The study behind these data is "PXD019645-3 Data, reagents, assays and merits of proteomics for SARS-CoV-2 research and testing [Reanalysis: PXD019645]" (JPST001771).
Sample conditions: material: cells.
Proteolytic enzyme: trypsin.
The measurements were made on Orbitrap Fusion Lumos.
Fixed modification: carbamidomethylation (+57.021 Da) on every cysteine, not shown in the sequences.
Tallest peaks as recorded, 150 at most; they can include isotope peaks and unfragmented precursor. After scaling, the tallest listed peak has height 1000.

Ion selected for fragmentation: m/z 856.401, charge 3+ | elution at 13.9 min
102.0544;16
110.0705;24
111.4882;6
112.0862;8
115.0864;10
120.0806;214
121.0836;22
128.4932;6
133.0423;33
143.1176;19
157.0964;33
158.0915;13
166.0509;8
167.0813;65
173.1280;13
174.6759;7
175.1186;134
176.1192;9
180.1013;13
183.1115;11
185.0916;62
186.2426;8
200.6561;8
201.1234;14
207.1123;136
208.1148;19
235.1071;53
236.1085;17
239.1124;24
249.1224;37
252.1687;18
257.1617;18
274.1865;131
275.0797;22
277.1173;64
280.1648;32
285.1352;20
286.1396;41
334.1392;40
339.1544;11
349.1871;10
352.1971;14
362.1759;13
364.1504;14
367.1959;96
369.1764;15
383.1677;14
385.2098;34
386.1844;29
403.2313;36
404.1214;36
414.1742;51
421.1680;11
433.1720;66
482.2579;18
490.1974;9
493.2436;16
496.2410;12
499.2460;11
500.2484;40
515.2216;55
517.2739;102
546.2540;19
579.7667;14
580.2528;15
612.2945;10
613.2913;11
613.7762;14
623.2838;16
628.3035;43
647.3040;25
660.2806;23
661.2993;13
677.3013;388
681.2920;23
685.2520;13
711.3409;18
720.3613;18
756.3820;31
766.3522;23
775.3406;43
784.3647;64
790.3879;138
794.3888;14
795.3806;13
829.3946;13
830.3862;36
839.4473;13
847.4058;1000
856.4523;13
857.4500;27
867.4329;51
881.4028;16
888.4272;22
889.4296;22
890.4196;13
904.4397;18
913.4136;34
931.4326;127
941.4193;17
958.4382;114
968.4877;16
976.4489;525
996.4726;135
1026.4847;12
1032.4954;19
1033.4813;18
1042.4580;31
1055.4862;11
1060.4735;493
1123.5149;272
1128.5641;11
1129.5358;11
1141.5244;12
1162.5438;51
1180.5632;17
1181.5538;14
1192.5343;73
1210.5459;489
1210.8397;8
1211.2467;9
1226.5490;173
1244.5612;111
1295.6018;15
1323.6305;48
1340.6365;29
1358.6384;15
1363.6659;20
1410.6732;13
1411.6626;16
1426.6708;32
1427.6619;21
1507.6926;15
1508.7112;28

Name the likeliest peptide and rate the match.
GDIM[Oxidation]ITHFEPSISFEGLCNEVR
Estimated confidence: very high, 99%

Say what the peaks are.
102.0544 [immonium E], 110.0705 [immonium H], 112.0862 [immonium R-NH3], 120.0806 [immonium F], 121.0836 [immonium F isotope], 133.0423 [immonium C(cam)], 157.0964 [internal-PS-CO], 158.0915 [y1-NH3], 167.0813 [internal-PS-H2O], 173.1280 [internal-SI-CO], 175.1186 [y1], 183.1115 [internal-SI-H2O], 185.0916 [internal-PS], 201.1234 [internal-SI], 207.1123 [internal-SF-CO], 208.1148 [internal-SF-CO isotope], 235.1071 [internal-SF], 236.1085 [internal-SF isotope], 239.1124 [internal-TH], 249.1224 [internal-FE-CO], 257.1617 [y2-NH3], 274.1865 [y2], 275.0797 [internal-CN], 277.1173 [internal-FE], 285.1352 [internal-HF], 286.1396 [b3], 334.1392 [internal-FEG], 339.1544 [y5++], 352.1971 [internal-ITH], 362.1759 [internal-M[Oxidation]IT], 364.1504 [internal-SFE], 369.1764 [b4-CH4SO], 385.2098 [internal-PSIS], 403.2313 [y3], 404.1214 [internal-CNE], 414.1742 [internal-HFE], 421.1680 [internal-SFEG], 433.1720 [b4], 482.2579 [b5-CH4SO], 500.2484 [y4-NH3], 515.2216 [internal-THFE], 517.2739 [y4], 546.2540 [b5], 613.7762 [b11-H2O++], 647.3040 [b6], 660.2806 [y5-NH3], 677.3013 [y5], 720.3613 [b7-CH4SO], 766.3522 [b7-H2O], 784.3647 [b7], 790.3879 [y6], 829.3946 [y7-H2O], 830.3862 [y7-NH3], 847.4058 [y7], 867.4329 [b8-CH4SO], 913.4136 [b8-H2O], 931.4326 [b8], 958.4382 [y8-H2O], 976.4489 [y8], 996.4726 [b9-CH4SO], 1042.4580 [b9-H2O], 1060.4735 [b9], 1123.5149 [y9], 1141.5244 [y19++], 1180.5632 [b11-CH4SO], 1192.5343 [y10-H2O], 1210.5459 [y10], 1226.5490 [b11-H2O], 1244.5612 [b11], 1323.6305 [y11], 1410.6732 [y12], 1426.6708 [b13-H2O], 1427.6619 [b13-H2O isotope]

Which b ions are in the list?
b3, b4, b5, b6, b7, b8, b9 and b11.